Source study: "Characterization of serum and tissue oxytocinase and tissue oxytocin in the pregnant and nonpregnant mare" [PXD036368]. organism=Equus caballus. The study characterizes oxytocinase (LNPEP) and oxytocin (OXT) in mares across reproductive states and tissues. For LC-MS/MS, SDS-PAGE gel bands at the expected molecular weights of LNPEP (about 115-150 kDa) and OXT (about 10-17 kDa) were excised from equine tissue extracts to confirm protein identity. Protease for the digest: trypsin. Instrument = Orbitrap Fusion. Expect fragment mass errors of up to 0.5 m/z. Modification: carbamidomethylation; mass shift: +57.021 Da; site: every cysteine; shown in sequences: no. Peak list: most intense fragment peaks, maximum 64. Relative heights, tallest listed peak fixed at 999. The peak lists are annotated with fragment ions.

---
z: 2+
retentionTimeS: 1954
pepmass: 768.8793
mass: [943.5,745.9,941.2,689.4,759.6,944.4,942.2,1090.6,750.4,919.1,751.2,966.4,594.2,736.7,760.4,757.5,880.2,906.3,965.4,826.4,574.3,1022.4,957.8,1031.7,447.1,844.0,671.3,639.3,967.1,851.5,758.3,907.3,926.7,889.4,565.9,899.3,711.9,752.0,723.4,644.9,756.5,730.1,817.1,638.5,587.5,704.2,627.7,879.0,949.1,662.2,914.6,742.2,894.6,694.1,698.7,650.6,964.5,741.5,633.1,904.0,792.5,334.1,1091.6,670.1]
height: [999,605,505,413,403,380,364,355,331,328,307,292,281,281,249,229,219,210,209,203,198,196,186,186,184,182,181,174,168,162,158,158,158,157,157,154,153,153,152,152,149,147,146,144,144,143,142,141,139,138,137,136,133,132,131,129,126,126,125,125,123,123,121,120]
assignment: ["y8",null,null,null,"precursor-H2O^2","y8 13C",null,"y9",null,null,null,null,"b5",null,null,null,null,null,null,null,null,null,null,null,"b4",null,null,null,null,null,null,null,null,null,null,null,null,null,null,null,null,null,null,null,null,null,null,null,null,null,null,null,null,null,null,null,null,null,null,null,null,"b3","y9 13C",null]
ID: DAM[Oxidation]LFPSFIHSQK (prob. 90%)
Modified residues: oxidation on M3; Backbone bonds with an ion: 3 of 12; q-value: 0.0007; Source protein: Catalase (CAT, F7D854); Species: Equus caballus; Observed mass: 1535.744 Da